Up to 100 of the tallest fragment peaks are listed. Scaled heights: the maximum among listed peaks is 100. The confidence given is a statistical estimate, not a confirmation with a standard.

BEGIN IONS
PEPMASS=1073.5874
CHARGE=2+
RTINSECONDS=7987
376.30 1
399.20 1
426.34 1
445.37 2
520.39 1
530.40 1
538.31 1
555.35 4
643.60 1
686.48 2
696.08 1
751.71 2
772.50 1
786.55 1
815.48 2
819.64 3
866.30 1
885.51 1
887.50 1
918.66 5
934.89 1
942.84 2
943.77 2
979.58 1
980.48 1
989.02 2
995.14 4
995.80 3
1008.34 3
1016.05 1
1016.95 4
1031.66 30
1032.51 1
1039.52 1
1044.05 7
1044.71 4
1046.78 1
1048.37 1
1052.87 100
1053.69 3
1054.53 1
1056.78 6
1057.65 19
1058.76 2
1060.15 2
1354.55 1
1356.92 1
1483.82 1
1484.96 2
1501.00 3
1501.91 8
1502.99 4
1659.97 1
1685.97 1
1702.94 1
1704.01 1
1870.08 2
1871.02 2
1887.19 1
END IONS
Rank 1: DFIVK(+43.01)PFQADRVLEAINK - 25%; (+43.01)-DFIVKPFQADRVLEAINK - 5%; another sequence or form - 70%
Neutral mass: 2145.160 Da
Fragment matches, assuming the first: [(1057.65, "y9"), (1501.00, "y13"), (1058.76, "y9 13C")]

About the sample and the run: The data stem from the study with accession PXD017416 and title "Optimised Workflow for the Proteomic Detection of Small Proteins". The sample was taken from Bacillus subtilis subsp. subtilis str. 168. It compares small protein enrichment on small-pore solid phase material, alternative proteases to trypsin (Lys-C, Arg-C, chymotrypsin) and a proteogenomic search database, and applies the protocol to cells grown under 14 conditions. Recorded for this sample: strain: 168 trp+; material: cells; extract: Lys-C digest; method: LTQ Orbitrap Elite, CID. enzyme=trypsin. Precursors were fragmented using CID. Fragment tolerance: 0.5 m/z.